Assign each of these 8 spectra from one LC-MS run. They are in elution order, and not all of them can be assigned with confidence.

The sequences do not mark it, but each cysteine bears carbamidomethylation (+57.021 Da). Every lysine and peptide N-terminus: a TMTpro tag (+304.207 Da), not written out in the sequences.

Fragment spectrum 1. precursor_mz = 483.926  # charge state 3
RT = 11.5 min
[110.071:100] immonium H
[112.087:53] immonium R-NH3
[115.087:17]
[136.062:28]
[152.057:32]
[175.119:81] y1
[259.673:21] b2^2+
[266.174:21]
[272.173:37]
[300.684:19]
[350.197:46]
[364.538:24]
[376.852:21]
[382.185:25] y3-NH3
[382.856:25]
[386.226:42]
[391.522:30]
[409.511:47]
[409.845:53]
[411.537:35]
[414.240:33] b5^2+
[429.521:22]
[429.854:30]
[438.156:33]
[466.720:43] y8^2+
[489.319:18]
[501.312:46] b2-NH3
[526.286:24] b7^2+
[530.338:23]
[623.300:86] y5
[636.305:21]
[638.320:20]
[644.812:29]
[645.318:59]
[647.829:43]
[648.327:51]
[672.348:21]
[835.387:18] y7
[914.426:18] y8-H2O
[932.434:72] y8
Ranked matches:
* GRPPDSHHSR, 99%
Chemical formula: C54[13C]7H97N21[15N]2O18; Bonds covered: 5 of 9; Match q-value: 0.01; Protein: Serine/arginine-rich splicing factor 2 (SRSF2, Q01130); Location: 93-102; Protein's organism: Homo sapiens

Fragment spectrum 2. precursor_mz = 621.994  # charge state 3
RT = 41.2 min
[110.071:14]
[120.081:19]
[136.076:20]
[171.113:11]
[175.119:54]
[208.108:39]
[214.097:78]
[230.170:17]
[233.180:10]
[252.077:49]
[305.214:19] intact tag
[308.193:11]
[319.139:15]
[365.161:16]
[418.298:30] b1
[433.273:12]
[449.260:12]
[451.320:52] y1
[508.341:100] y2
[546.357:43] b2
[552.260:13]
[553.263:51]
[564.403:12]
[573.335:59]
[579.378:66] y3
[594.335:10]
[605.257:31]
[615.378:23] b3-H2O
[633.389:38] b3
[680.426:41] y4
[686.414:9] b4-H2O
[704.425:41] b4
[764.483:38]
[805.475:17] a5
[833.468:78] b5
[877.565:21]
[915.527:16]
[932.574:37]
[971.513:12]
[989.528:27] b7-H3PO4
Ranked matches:
* LQSAESS(ph)PTAGK, 70%
* LQSAES(ph)SPTAGK, 25%
The fragments leave the site open.
Protein: Testis-expressed protein 2 (TEX2, Q8IWB9); Location: 796-807; Protein's organism: Homo sapiens

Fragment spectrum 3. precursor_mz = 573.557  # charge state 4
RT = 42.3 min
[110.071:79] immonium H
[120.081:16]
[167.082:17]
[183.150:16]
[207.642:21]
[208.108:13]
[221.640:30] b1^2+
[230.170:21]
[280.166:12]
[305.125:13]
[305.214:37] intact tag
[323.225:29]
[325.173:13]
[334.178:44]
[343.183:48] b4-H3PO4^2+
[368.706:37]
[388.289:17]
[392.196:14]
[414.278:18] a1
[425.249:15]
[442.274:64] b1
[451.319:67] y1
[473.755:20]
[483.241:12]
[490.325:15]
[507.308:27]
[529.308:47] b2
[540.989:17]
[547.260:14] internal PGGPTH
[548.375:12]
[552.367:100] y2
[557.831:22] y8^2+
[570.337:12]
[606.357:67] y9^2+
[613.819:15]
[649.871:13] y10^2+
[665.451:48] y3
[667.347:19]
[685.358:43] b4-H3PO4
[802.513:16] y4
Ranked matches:
* HSSS(ph)PLSPGGPTHLTK, 80%
* HSS(ph)SPLSPGGPTHLTK, 15%
The fragments leave the site open.
Protein: Nuclear receptor corepressor 2 (NCOR2, Q9Y618); Location: 1772-1787; Protein's organism: Homo sapiens

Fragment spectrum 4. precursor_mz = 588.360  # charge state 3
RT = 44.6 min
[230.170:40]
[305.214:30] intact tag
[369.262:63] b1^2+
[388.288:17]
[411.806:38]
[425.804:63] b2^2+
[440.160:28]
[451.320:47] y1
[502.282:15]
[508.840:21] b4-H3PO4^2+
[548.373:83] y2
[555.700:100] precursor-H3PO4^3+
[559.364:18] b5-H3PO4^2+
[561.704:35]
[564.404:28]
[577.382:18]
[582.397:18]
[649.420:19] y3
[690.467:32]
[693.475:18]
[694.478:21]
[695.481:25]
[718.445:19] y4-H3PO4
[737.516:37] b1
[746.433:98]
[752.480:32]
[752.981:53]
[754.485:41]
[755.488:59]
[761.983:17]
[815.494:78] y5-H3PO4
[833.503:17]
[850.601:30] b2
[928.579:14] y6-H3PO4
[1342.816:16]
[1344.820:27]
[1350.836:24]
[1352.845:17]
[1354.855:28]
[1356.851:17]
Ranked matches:
* KIPS(ph)TPK, 99%
Chemical formula: C59[13C]21H139N12[15N]6O22P; Bonds covered: 5 of 6; Protein: Echinoderm microtubule-associated protein-like 4 (EML4, Q9HC35); Location: 197-203; Protein's organism: Homo sapiens

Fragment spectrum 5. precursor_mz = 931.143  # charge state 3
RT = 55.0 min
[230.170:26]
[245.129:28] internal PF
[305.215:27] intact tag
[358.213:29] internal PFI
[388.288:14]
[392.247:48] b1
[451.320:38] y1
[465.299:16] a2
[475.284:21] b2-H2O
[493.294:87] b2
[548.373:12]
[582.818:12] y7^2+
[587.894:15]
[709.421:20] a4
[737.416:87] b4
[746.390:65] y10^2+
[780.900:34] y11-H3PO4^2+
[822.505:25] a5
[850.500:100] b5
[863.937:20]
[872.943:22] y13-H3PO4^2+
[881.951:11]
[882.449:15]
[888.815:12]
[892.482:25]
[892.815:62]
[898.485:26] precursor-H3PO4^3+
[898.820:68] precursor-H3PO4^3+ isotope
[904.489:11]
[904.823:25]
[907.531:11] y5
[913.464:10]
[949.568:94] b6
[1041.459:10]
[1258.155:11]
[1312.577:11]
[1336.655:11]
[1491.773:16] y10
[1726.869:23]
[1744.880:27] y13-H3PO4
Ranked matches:
* STPFIVPSS(ph)PTEQEGRQDK, 98%
Chemical formula: C106[13C]14H194N27[15N]4O42P; Bonds covered: 9 of 18; Protein: TP53-binding protein 1 (TP53BP1, Q12888); Location: 372-390; Protein's organism: Homo sapiens

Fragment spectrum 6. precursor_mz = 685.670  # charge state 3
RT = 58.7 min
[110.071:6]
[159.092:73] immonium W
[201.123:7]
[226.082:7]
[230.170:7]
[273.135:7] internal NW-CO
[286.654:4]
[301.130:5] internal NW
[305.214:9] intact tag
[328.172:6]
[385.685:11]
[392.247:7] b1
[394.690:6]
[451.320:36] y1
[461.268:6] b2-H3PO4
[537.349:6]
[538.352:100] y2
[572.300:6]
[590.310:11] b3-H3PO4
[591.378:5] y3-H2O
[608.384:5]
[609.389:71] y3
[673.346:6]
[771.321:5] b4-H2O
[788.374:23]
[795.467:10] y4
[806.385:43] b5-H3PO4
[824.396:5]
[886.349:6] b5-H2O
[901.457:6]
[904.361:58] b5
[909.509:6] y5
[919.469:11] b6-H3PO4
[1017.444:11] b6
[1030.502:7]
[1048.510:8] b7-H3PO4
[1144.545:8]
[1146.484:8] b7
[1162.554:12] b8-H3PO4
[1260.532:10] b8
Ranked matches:
* SS(ph)ETDIENWASK, 95%
Chemical formula: C73[13C]14H138N17[15N]4O33P; Bonds covered: 8 of 11; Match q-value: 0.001; Protein: Rho GTPase-activating protein 39 (ARHGAP39, Q9C0H5); Location: 689-700; Protein's organism: Homo sapiens

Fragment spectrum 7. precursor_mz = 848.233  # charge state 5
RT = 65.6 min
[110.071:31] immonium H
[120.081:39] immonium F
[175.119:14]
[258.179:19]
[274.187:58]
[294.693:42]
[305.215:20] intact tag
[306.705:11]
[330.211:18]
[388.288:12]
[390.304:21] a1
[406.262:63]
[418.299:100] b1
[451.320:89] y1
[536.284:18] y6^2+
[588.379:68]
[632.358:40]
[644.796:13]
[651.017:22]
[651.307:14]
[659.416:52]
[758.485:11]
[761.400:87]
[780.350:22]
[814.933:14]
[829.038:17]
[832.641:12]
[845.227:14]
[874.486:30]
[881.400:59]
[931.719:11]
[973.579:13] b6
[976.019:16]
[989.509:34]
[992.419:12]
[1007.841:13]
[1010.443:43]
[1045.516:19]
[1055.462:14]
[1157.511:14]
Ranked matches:
* LPPYPTHEMDGHFMGATSRLPPNLSNPNMDYK via the M+1 peak, 50%
* LPPLNSDIGGSSANVPDLMDEFIAERLRSGNASTMTR via the M+1 peak, 10%
The fragments do not clearly separate these candidates.

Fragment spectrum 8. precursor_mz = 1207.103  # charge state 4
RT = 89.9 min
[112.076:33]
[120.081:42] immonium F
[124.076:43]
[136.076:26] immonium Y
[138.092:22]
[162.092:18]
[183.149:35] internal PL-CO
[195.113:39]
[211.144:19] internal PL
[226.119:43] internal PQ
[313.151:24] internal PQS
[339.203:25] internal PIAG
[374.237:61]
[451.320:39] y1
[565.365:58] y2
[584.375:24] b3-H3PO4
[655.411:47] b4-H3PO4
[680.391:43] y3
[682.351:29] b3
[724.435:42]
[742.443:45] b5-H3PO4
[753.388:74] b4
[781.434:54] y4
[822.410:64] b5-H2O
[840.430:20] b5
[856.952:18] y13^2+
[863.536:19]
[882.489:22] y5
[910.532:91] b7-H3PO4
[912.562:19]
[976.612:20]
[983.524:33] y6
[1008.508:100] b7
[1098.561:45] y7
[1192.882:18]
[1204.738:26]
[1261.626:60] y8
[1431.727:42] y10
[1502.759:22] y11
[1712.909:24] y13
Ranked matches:
* S(ph)PLASPAPQSTSFFSPSFSLGLGDDSFPIAGIYDTTTDNK via the M+1 peak, 85%
Chemical formula: C202[13C]14H326N45[15N]4O73P; Bonds covered: 15 of 39; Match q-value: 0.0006; Protein: Envoplakin (EVPL, Q92817); Location: 1799-1838; Protein's organism: Homo sapiens

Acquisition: Sample species: Homo sapiens. Recorded for this sample: strain: HEC-50B; material: cells; time: 12 days culture; extract: phosphopeptides (Fe-NTA enrichment); mixed conditions: wild type and MAPK14 knockout, 2D monolayer and 3D spheroid; fraction: 1. Proteolysis: trypsin. Acquisition: HCD on Orbitrap Exploris 480.